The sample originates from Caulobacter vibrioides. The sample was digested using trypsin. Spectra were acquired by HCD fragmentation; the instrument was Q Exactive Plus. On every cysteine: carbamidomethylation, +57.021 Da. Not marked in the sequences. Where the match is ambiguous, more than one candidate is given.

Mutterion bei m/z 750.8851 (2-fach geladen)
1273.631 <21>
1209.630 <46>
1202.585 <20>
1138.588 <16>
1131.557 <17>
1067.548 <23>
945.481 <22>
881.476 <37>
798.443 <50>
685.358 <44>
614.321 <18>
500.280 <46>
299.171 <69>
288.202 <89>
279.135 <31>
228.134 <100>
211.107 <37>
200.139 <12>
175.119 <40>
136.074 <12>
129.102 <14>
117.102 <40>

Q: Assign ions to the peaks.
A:
* 175.119 = y1 +R
* 288.202 = y2 +L
* 500.280 = y4 +PD
* 614.321 = y5 +N
* 685.358 = y6 +A
* 798.443 = y7 +L
* 945.481 = y8 +M(+15.99)
* 1131.557 = y9 +W
* 1202.585 = y10 +A
* 1273.631 = y11 +A
* 228.134 = b2 +VQ
* 299.171 = b3 +A
* 881.476 = y8-CH4SO
* 1209.630 = y11-CH4SO
* 211.107 = b2-NH3
* 200.139 = a2

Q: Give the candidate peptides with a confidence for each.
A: VQAAWM(+15.99)LANPDLR (99%)

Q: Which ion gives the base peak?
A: Ion b2 is the peak at m/z 228.134: the first 2 residues (VQ), charge 1+.

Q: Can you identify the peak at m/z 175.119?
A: m/z 175.119 = y1; the last residue (R), charge 1+.